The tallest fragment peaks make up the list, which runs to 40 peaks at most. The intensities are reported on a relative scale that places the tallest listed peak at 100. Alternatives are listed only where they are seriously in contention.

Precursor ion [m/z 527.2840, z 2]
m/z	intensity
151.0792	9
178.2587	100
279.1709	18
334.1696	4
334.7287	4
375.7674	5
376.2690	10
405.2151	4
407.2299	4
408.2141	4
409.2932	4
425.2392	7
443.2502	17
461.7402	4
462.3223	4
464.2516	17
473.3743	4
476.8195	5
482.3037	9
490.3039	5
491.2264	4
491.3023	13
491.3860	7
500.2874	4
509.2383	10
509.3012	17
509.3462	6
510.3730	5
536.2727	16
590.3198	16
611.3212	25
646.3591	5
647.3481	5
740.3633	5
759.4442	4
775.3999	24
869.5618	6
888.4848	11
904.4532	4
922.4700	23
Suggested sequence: LLSEFGQFL
Assignment confidence: 99%
Elemental formula: C51H76N10O14
Calculated mass: 1052.5542 Da
Explained intensity: 37%
Backbone bonds with an ion: 6 of 8
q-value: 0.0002
Order not fixed by the main ion series: L1-S3
Identified fragments: 279.17: y2; 407.23: y3; 425.24: b4-H2O; 443.25: b4; 464.25: y4; 590.32: b5; 611.32: y5; 647.35: b6; 740.36: y6; 775.40: b7; 904.45: b8-H2O; 922.47: b8

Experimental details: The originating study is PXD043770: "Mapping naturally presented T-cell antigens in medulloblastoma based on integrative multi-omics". The sample under study is from Homo sapiens. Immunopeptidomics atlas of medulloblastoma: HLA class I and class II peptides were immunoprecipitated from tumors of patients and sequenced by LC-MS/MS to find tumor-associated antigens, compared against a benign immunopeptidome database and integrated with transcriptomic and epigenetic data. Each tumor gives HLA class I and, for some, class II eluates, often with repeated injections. The sample: material: brain tumor tissue; clinical group: medulloblastoma; extract: HLA class I immunoprecipitation (W6/32). The peptides were not produced by a protease digestion step. The instrument in this experiment was Orbitrap Fusion Lumos; ions were fragmented by CID.